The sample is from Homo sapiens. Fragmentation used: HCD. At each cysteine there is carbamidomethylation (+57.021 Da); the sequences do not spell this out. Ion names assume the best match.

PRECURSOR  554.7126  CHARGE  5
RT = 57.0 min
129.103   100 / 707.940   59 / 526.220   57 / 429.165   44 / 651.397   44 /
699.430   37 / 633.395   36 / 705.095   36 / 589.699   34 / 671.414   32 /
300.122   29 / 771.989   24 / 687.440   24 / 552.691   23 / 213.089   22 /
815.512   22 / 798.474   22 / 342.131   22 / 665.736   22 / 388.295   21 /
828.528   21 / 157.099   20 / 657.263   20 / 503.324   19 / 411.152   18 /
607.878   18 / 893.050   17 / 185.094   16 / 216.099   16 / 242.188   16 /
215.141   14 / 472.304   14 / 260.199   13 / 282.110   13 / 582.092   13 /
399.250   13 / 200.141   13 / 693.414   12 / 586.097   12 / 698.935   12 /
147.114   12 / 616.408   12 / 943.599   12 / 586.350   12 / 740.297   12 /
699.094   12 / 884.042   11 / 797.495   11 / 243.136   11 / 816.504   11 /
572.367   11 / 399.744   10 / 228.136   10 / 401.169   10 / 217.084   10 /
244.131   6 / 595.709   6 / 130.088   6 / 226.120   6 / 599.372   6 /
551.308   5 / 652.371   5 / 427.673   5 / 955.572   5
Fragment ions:
y1-H2O 129.103
y1-NH3 130.088
y1 147.114
a2 157.099
b2 185.094
int. NL-CO 200.141
int. PD 213.089
int. LE-CO 215.141
int. TN 216.099
int. NL 228.136
y2-H2O 242.188
int. LE 243.136
int. DK 244.131
y2 260.199
b3-H2O 282.110
b3 300.122
int. PDE 342.131
y3 388.295
y7-H2O 2+ 399.250
y7-NH3 2+ 399.744
a4 401.169
b4-H2O 411.152
b4 429.165
y8 2+ 472.304
y4 503.324
b5 526.220
prec-NH3 5+ 551.308
y15 3+ 552.691
y10 2+ 572.367
y16 3+ 595.709
y11 2+ 607.878
y5 616.408
y17 3+ 633.395
y12 2+ 651.397
b6 657.263
y18 3+ 671.414
y6 687.440
y13-H2O 2+ 698.935
y13-NH3 2+ 699.430
y19 3+ 705.095
y13 2+ 707.940
b7-H2O 740.297
y14 2+ 771.989
y7-H2O 797.495
y7-NH3 798.474
y7 815.512
y15 2+ 828.528
y16-H2O 2+ 884.042
y16 2+ 893.050
y8 943.599
Putative IDs: {"SPDEPMTNLELKISASLKQALDKLK": "99%"}
Formula: C121H209N31O40S | Mass error: +9.8 ppm | Backbone bonds with an ion: 22 of 24